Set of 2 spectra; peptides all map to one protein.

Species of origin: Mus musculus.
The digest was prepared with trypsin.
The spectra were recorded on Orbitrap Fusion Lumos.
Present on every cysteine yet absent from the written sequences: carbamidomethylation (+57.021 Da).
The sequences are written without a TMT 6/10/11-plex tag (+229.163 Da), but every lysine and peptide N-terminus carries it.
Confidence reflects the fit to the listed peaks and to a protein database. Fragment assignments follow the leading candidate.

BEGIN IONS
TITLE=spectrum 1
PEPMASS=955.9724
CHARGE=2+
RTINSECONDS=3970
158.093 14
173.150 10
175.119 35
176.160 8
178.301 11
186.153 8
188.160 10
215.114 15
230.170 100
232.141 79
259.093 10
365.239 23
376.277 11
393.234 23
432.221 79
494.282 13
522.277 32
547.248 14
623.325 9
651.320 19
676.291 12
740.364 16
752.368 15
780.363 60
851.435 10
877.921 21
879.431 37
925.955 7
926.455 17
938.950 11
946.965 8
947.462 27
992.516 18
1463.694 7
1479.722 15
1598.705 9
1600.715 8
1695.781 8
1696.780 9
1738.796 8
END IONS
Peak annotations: 158.093 [y1-NH3+] | 175.119 [y1+] | 215.114 [y2-NH3+] | 230.170 [tag ion] | 232.141 [y2+] | 259.093 [internal EE] | 365.239 [a1+] | 393.234 [b1+] | 432.221 [y4+] | 494.282 [a2+] | 522.277 [b2+] | 547.248 [y5+] | 623.325 [a3+] | 651.320 [b3+] | 676.291 [y6+] | 740.364 [b10++] | 752.368 [a4+] | 780.363 [b4+] | 851.435 [a5+] | 879.431 [b5+] | 946.965 [precursor-H2O++] | 947.462 [precursor-NH3++] | 992.516 [b6+] | 1479.722 [b10+]
Best hit: YEEEVLSREDAEGR, probability 99%

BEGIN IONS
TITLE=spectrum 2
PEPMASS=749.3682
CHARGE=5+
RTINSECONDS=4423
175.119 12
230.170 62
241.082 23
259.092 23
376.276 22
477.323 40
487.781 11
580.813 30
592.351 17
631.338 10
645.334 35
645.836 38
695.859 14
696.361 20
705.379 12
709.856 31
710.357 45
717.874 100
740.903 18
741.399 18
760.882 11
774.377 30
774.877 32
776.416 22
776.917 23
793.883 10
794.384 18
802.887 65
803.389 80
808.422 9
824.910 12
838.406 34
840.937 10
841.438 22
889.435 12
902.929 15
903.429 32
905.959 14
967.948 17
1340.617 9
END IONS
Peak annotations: 230.170 [tag ion] | 241.082 [internal EE-H2O] | 259.092 [internal EE] | 376.276 [y1+] | 477.323 [y2+] | 487.781 [b4++] | 580.813 [b6++] | 592.351 [y3+] | 645.334 [b7++] | 645.836 [b7++ isotope] | 705.379 [y8++] | 709.856 [b8++] | 710.357 [b8++ isotope] | 740.903 [y9++] | 741.399 [y9++ isotope] | 774.377 [b9++] | 774.877 [b9++ isotope] | 776.416 [y10++] | 776.917 [y10++ isotope] | 793.883 [b10-H2O++] | 794.384 [b10-H2O++ isotope] | 802.887 [b10++] | 803.389 [b10++ isotope] | 808.422 [y5+] | 838.406 [b11++] | 840.937 [y11++] | 902.929 [b12++] | 903.429 [b12++ isotope]
Best hit: EKEEGEEEEGAEEEEAAKDESEDTK, probability 99%

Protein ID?
Neurofilament light polypeptide (Nefl, P08551).

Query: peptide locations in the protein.
YEEEVLSREDAEGR (178-191), EKEEGEEEEGAEEEEAAKDESEDTK (483-507).

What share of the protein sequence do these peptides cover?
Coverage 7% (39/543 residues).